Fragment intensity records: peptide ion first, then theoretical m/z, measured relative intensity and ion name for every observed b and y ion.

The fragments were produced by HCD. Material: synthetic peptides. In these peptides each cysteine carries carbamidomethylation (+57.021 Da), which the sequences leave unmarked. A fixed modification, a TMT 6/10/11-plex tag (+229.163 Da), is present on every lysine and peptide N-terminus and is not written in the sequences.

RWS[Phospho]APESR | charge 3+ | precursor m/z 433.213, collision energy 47
175.119  56 (y1)
193.639  49 (b1^2+)
244.627  12 (y4^2+)
262.151  100 (y2)
286.679  5 (b2^2+)
386.271  22 (b1)
391.194  19 (y3)
488.246  37 (y4)
559.283  8 (y5)
572.351  1 (b2)

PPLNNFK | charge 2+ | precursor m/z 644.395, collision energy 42
327.223  6 (b1)
376.276  100 (y1)
424.276  3 (b2)
523.344  14 (y2)
537.360  7 (b3)
637.387  12 (y3)
651.403  7 (b4)
751.430  13 (y4)
765.446  8 (b5)
864.514  4 (y5)
912.514  2 (b6)
961.567  21 (y6)

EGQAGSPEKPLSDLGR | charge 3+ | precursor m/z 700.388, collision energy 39
175.119  24 (y1)
232.140  5 (y2)
345.224  100 (y3)
359.213  18 (b1)
416.234  8 (b2)
460.251  3 (y4)
544.293  19 (b3)
547.283  5 (y5)
557.843  19 (y8^2+)
615.330  11 (b4)
660.367  4 (y6)
670.890  17 (y10^2+)
671.872  39 (b9^2+)
714.406  4 (y11^2+)
720.398  3 (b10^2+)
742.917  6 (y12^2+)
757.420  29 (y7)
759.383  23 (b6)
776.940  5 (b11^2+)
778.436  7 (y13^2+)
820.456  3 (b12^2+)
842.465  3 (y14^2+)
870.976  9 (y15^2+)
877.970  51 (b13^2+)
934.512  2 (b14^2+)
963.023  11 (b15^2+)
985.479  9 (b8)
1340.774  4 (y10)
1484.827  2 (y12)